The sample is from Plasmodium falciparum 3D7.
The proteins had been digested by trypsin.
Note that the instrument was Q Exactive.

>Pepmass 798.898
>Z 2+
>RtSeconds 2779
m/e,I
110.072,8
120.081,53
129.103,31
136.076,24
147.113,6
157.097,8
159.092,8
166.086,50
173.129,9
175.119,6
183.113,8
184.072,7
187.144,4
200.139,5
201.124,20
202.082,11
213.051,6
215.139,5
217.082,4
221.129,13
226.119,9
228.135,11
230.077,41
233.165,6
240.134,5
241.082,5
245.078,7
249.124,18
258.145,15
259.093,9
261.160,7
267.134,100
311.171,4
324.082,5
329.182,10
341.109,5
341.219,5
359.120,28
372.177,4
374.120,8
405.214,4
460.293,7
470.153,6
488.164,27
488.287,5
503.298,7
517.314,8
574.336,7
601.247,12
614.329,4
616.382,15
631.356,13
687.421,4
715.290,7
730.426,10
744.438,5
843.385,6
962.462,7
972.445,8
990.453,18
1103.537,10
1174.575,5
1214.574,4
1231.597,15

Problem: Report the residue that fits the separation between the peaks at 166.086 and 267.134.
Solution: Gap 101.048: threonine (T), residue mass 101.048.

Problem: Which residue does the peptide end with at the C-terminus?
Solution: Phenylalanine, written F.

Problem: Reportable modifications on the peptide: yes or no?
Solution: No, none to report.

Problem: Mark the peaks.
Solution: 166.086 = y_1; 267.134 = y_2; 230.077 = b_2; 359.120 = b_3; 488.164 = b_4; 601.247 = b_5; 715.290 = b_6; 843.385 = b_7; 990.453 = b_8; 1103.537 = b_9; 1174.575 = b_10; 1231.597 = b_11; 249.124 = y_2-H2O; 405.214 = y_4-H2O; 213.051 = b_2-NH3; 341.109 = b_3-H2O; 470.153 = b_4-H2O; 972.445 = b_8-H2O; 1214.574 = b_11-NH3; 202.082 = a_2; 962.462 = a_8; 129.103 = int(GV-CO); 157.097 = int(GV); 173.129 = int(VT-CO); 183.113 = int(VT-H2O); 200.139 = int(LN-CO); 201.124 = int(VT); 217.082 = int(DE-CO); 228.135 = int(LN); 233.165 = int(FL-CO); 240.134 = int(GVT-H2O); 241.082 = int(EE-H2O); 245.078 = int(DE); 258.145 = int(GVT); 259.093 = int(EE); 261.160 = int(FL); 329.182 = int(AGVT); 341.219 = int(LAGV); 372.177 = int(EEL); 374.120 = int(DEE); 460.293 = int(KFLA); 503.298 = int(LNKF); 120.081 = Imm-F

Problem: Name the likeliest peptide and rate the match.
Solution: NDEELNKFLAGVTF (0.99)

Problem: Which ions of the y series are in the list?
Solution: y1 and y2.

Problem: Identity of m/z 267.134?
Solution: Ion: y_2. m/z: 267.134. Corresponds to the last 2 residues (TF), charge 1+.